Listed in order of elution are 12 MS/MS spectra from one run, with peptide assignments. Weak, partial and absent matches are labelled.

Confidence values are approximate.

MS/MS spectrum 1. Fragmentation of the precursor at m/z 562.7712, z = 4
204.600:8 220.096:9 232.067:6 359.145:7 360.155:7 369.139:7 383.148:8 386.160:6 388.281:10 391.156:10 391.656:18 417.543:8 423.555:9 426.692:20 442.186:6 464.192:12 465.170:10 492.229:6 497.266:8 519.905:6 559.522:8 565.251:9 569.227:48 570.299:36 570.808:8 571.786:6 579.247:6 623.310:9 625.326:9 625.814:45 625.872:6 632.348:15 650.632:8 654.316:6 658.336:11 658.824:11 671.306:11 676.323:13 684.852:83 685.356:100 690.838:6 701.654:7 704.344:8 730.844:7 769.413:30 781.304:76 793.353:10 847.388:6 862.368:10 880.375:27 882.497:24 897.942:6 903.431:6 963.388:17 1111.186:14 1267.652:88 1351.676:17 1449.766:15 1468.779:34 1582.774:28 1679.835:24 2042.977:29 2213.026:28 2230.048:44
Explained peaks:
| m/z | ion |
|---|---|
| 769.413 | y6 |
| 882.497 | y7 |
| 570.299 | y9++ |
| 1267.652 | y10 |
| 684.852 | y11++ |
| 1679.835 | y14 |
| 897.942 | y15++ |
| 569.227 | b5 |
| 781.304 | b7 |
| 391.156 | b7++ |
| 880.375 | b8 |
| 497.266 | y8-NH3++ |
| 625.326 | y10-H2O++ |
| 625.814 | y10-NH3++ |
| 1351.676 | y11-NH3 |
| 1449.766 | y12-H2O |
| 862.368 | b8-H2O |
| 386.160 | QEQ internal |
| 465.170 | HDPD internal |
| 685.356 | y11++ iso1 |
Peptide: STQHDPDVTQEQIHEDIKK
Confidence: very likely
Theoretical neutral mass: 2247.0768 Da | Explained intensity: 56%

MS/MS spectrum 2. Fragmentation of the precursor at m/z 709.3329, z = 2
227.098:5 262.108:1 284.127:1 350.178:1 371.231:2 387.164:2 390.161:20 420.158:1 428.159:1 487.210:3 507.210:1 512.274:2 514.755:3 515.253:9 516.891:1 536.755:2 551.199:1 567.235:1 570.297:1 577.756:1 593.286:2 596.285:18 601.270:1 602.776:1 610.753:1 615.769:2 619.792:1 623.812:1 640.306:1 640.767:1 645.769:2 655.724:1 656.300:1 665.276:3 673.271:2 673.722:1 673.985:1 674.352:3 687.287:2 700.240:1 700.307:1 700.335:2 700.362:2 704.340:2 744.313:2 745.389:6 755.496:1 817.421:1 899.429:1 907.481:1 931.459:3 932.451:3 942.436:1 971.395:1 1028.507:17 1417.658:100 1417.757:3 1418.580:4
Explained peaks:
| m/z | ion |
|---|---|
| 674.352 | y6 |
| 745.389 | y7 |
| 931.459 | y9 |
| 1028.507 | y10 |
| 514.755 | y10++ |
| 596.285 | y11++ |
| 227.098 | b2 |
| 390.161 | b3 |
| 487.210 | b4 |
| 673.271 | b6 |
| 744.313 | b7 |
| 570.297 | y5-NH3 |
| 700.335 | precursor-H2O++ |
| 1417.658 | precursor |
Peptide: PEYPADASQNGIR
Confidence: likely

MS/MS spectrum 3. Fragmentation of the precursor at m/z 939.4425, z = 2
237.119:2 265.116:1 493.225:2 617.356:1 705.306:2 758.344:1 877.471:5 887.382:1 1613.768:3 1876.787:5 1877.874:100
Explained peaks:
| m/z | ion |
|---|---|
| 617.356 | y5 |
| 877.471 | y7 |
| 1613.768 | y13 |
| 265.116 | b2 |
| 493.225 | b4 |
| 705.306 | b6-H2O |
| 237.119 | a2 |
| 1877.874 | precursor |
Peptide: TYVETEYDPYKNEVK
Confidence: very likely
Theoretical neutral mass: 1876.8731 Da | Explained intensity: 94%

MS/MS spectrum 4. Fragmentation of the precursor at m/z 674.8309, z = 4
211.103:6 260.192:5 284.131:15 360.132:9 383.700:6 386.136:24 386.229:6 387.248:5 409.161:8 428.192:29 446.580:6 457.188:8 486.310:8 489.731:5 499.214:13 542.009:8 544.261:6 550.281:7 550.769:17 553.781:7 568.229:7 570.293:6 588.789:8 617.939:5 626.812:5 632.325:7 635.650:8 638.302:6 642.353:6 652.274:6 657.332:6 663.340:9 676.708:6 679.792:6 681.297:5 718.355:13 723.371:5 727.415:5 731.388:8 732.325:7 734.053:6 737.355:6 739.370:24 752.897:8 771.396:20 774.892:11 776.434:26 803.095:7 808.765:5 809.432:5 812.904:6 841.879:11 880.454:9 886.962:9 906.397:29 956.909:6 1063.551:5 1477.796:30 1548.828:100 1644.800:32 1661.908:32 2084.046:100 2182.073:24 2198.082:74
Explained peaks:
| m/z | ion |
|---|---|
| 638.302 | y4 |
| 383.700 | y5++ |
| 1644.800 | y13 |
| 886.962 | y14++ |
| 2084.046 | y17 |
| 2198.082 | y18 |
| 808.765 | y20+++ |
| 386.136 | b3 |
| 499.214 | b4 |
| 906.397 | b8-H2O |
Peptide: C(pyrocam)ELINPDVKPAPQELQDKHYYR
Confidence: toss-up

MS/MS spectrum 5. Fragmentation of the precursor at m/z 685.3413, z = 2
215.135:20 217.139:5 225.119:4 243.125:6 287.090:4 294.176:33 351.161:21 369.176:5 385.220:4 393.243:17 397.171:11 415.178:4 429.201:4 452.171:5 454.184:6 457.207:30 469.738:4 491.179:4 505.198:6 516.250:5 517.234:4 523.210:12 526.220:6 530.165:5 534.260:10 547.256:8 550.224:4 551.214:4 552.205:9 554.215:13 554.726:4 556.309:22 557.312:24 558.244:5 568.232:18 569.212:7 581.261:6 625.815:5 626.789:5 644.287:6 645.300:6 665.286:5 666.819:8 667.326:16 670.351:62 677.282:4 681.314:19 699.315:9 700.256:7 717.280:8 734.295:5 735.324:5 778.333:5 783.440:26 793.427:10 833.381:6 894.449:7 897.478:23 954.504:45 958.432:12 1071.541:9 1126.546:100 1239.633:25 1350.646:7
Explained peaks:
| m/z | ion |
|---|---|
| 294.176 | y2 |
| 393.243 | y3 |
| 556.309 | y4 |
| 670.351 | y5 |
| 783.440 | y6 |
| 897.478 | y7 |
| 954.504 | y8 |
| 1126.546 | y10 |
| 1239.633 | y11 |
| 415.178 | b4 |
| 699.315 | b7 |
| 225.119 | b2-H2O |
| 397.171 | b4-H2O |
| 454.184 | b5-H2O |
| 568.232 | b6-H2O |
| 569.212 | b6-NH3 |
| 681.314 | b7-H2O |
| 958.432 | b9-H2O |
| 215.135 | a2 |
| 557.312 | y4 iso1 |
Peptide: EIGDGNLNYVFK isolated at M+1
Confidence: near certain
Theoretical neutral mass: 1367.6721 Da | Explained intensity: 60%

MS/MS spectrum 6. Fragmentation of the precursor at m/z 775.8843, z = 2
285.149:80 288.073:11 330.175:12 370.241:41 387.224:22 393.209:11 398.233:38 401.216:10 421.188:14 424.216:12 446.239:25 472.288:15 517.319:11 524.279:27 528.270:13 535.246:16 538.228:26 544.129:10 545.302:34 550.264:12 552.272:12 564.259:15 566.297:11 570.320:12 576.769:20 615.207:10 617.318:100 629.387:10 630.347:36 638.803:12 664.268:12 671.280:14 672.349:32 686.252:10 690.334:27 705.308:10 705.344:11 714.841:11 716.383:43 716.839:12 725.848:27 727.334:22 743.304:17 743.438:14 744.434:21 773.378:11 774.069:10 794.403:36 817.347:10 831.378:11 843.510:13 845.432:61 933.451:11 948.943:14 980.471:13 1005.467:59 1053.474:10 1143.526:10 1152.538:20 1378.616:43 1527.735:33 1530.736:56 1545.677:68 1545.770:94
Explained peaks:
| m/z | ion |
|---|---|
| 617.318 | y5 |
| 716.383 | y6 |
| 845.432 | y7 |
| 1005.467 | y8 |
| 1152.538 | y9 |
| 576.769 | y9++ |
| 690.334 | y11++ |
| 725.848 | y12++ |
| 398.233 | b4 |
| 545.302 | b5 |
| 705.344 | b6 |
| 933.451 | b8 |
| 716.839 | y12-H2O++ |
| 817.347 | b7-NH3 |
| 370.241 | a4 |
| 421.188 | LFC(cam) internal |
| 446.239 | ANLF internal |
Peptide: VANLFC(cam)EVNENIK isolated at M+1
Confidence: near certain
Theoretical neutral mass: 1548.7606 Da | Explained intensity: 36%

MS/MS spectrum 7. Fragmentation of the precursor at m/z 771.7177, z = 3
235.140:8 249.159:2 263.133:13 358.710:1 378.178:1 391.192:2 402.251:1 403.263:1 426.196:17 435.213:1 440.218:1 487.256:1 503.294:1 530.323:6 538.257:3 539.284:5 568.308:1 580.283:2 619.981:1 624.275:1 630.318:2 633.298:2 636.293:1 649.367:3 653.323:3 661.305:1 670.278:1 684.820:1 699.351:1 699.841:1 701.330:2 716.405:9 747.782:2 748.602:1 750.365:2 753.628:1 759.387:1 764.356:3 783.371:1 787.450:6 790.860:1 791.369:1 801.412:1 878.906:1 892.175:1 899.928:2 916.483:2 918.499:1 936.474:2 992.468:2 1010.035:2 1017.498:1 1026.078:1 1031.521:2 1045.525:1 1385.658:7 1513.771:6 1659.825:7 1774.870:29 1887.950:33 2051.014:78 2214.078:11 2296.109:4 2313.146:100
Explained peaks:
| m/z | ion |
|---|---|
| 487.256 | y8++ |
| 580.283 | y10++ |
| 1385.658 | y12 |
| 1513.771 | y13 |
| 1774.870 | y15 |
| 1887.950 | y16 |
| 2051.014 | y17 |
| 2214.078 | y18 |
| 426.196 | b3 |
| 539.284 | b4 |
| 653.323 | b5 |
| 684.820 | y12-NH3++ |
| 1017.498 | y17-NH3++ |
| 636.293 | b5-NH3 |
| 783.371 | b6-NH3 |
| 235.140 | a2 |
| 2313.146 | precursor |
| 391.192 | YLN internal |
| 440.218 | YYL internal |
| 503.294 | LNFK internal |
Peptide: VYYLNFKPEADE(me)AWQNLAK
Confidence: toss-up
Alternatives: VYYLNFKPEAD(me)EAWQNLAK (long shot); VYYLNFKPE(me)ADEAWQNLAK (long shot)

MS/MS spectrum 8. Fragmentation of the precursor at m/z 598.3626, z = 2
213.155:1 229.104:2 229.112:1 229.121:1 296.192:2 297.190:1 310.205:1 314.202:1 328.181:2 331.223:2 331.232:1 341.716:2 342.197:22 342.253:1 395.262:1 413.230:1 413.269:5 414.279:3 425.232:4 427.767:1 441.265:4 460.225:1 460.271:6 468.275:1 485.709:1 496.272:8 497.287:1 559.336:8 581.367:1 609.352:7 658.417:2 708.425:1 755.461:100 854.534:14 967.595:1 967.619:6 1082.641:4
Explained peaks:
| m/z | ion |
|---|---|
| 331.232 | y3 |
| 460.271 | y4 |
| 559.336 | y5 |
| 658.417 | y6 |
| 755.461 | y7 |
| 854.534 | y8 |
| 427.767 | y8++ |
| 967.619 | y9 |
| 1082.641 | y10 |
| 229.121 | b2 |
| 342.197 | b3 |
| 441.265 | b4 |
| 314.202 | a3 |
| 395.262 | VPVV internal |
| 496.272 | PVVEA internal |
Peptide: IDIVPVVEALK
Confidence: near certain
Theoretical neutral mass: 1194.7224 Da | Explained intensity: 80%

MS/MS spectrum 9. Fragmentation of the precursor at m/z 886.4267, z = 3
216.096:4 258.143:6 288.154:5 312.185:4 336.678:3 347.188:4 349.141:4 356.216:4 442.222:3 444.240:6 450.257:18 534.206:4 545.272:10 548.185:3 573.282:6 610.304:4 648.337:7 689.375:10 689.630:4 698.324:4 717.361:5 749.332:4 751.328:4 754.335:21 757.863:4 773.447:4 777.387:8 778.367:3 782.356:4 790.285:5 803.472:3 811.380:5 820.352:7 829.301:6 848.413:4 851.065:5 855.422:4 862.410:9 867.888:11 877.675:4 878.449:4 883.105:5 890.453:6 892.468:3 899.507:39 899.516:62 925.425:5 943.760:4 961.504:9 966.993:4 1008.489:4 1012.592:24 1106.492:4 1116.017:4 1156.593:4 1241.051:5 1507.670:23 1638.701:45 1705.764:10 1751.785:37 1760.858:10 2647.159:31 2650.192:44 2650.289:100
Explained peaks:
| m/z | ion |
|---|---|
| 347.188 | y3 |
| 648.337 | b6 |
| 777.387 | b7 |
| 890.453 | b8 |
| 961.504 | b9 |
| 610.304 | b11++ |
| 258.143 | y2-H2O |
Peptide: GFKSDIEIAQ(deam)EC(cam)TM(ox)EPITKIAEK isolated at M+2
Confidence: long shot
Alternatives: GFKSDIEIAQEC(cam)TM(ox)EPITKIAEK isolated at M+3 (long shot)

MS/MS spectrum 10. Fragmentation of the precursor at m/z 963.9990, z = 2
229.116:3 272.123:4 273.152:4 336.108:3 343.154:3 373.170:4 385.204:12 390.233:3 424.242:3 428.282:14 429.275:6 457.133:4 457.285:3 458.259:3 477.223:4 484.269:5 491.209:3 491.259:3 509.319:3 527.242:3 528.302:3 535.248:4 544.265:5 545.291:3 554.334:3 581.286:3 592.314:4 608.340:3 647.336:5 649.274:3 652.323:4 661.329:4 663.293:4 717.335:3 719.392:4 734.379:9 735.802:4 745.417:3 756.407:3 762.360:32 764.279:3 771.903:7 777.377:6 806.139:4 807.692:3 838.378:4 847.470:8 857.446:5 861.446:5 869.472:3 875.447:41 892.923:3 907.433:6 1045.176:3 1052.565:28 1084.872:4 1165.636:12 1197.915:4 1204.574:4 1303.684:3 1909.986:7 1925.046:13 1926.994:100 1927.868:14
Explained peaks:
| m/z | ion |
|---|---|
| 428.282 | y4 |
| 1052.565 | y10 |
| 1165.636 | y11 |
| 771.903 | y14++ |
| 229.116 | b2 |
| 385.204 | b4 |
| 484.269 | b5 |
| 762.360 | b7 |
| 875.447 | b8 |
| 581.286 | b6-H2O |
| 857.446 | b8-H2O |
| 1926.994 | precursor |
| 272.123 | DGV internal |
Peptide: LDGVVDYLPSPEDVPAIK
Confidence: likely

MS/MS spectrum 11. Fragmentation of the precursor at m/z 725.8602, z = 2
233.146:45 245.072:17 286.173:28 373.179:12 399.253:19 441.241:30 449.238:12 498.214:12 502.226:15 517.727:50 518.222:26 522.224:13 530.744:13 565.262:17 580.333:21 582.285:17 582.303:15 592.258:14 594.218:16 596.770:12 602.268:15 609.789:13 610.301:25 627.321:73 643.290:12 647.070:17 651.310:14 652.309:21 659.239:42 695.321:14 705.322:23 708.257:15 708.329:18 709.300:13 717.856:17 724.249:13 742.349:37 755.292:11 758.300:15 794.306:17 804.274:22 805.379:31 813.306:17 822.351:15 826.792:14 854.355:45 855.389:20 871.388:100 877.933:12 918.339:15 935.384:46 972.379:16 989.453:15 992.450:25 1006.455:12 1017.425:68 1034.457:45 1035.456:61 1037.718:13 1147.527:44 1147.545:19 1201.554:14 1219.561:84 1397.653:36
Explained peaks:
| m/z | ion |
|---|---|
| 233.146 | y2 |
| 580.333 | y5 |
| 441.241 | b4 |
| 627.321 | b5 |
| 742.349 | b6 |
| 871.388 | b7 |
| 1034.457 | b8 |
| 1147.545 | b9 |
| 286.173 | y3-H2O |
| 399.253 | y4-H2O |
| 992.450 | y8-H2O |
| 610.301 | b5-NH3 |
| 854.355 | b7-NH3 |
| 1017.425 | b8-NH3 |
| 1201.554 | b10-NH3 |
| 1006.455 | a8 |
| 449.238 | YIAT internal |
| 594.218 | WDEY internal |
Peptide: LVNNWDEYIATI
Confidence: near certain
Theoretical neutral mass: 1449.7140 Da | Explained intensity: 39%

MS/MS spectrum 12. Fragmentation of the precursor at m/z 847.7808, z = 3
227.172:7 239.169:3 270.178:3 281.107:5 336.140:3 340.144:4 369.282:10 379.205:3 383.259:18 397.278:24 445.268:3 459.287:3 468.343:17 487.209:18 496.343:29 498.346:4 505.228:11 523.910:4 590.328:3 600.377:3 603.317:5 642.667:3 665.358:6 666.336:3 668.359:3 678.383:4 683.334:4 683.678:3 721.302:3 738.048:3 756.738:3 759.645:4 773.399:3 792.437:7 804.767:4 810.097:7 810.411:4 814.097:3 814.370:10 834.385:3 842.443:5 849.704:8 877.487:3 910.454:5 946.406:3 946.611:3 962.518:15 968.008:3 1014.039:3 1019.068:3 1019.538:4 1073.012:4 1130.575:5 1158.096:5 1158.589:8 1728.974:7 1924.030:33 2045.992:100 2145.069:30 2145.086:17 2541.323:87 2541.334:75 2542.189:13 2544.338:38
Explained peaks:
| m/z | ion |
|---|---|
| 336.140 | y3 |
| 814.370 | y7 |
| 910.454 | y17++ |
| 2045.992 | y19 |
| 2145.069 | y20 |
| 1158.096 | y22++ |
| 227.172 | b2 |
| 397.278 | b4 |
| 496.343 | b5 |
| 665.358 | b13++ |
| 369.282 | a4 |
| 2541.323 | precursor |
| 270.178 | GIV internal |
| 379.205 | GHLA internal |
| 1158.589 | y22++ iso1 |
Peptide: LLGIVPEANDGHLATLLPMLHTES
Confidence: likely

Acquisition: The proteins had been digested by trypsin.